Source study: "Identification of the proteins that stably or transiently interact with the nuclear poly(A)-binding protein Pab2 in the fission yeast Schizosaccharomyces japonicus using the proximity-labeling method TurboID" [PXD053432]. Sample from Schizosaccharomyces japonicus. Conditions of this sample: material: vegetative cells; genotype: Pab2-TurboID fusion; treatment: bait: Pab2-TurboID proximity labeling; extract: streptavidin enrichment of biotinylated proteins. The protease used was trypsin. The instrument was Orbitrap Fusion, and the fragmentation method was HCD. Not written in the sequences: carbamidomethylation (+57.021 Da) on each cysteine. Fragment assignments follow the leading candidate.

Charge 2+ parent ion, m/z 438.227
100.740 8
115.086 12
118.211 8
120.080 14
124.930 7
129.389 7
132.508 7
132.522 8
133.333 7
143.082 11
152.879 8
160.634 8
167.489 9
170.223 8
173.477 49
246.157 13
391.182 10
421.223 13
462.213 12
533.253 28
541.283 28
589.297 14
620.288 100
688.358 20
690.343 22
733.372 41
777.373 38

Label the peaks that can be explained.
115.09 [a2] | 143.08 [b2] | 391.18 [y3] | 533.25 [y5] | 620.29 [y6] | 733.37 [y7]

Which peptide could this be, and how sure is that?
AALSAADEK
Match probability: 0.99

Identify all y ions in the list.
y3, y5, y6 and y7.

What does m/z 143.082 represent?
Identity of m/z 143.082: b2 - the first 2 residues (AA), charge 1+.